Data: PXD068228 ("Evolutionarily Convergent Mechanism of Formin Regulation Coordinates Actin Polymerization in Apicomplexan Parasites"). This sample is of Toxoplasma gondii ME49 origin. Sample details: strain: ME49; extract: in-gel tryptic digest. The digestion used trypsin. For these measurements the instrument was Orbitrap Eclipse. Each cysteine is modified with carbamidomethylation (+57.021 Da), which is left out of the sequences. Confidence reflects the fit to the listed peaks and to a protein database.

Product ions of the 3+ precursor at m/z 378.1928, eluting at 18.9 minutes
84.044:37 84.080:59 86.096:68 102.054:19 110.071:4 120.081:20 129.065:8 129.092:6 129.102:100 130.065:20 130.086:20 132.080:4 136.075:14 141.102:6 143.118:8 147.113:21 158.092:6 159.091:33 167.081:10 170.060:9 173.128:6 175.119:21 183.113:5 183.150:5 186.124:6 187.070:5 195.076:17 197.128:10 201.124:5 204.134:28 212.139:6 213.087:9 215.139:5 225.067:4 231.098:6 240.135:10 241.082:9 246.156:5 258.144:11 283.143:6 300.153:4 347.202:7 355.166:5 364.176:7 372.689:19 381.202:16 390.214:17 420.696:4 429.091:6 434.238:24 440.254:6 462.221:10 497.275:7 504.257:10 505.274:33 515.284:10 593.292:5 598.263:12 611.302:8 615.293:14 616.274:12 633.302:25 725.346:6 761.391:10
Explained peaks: 84.044 -> E-H2O immonium, 84.080 -> K-NH3 immonium, 86.096 -> L/I immonium, 102.054 -> a1, 129.102 -> y1-H2O, 130.086 -> y1-NH3, 147.113 -> y1, 159.091 -> W immonium, 186.124 -> y2-H2O, 204.134 -> y2, 231.098 -> a2, 241.082 -> b2-H2O, 372.689 -> y6-NH3++, 381.202 -> y6++, 390.214 -> y3, 504.257 -> y4, 611.302 -> b5-H2O, 615.293 -> y5-H2O, 616.274 -> y5-NH3, 633.302 -> y5, 725.346 -> b6-H2O, 761.391 -> y6
Proposed sequence: EEIKENWGK
Probability correct: 99%
Modifications: none; Formula: C50H77N13O17; Theoretical neutral mass: 1131.5560 Da; Error: +0.5 ppm; Share of listed intensity explained: 59%; Backbone bonds with an ion: 6 of 8; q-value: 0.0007; Protein: Rhoptry protein ROP14 (ROP14, A0A125YXB1)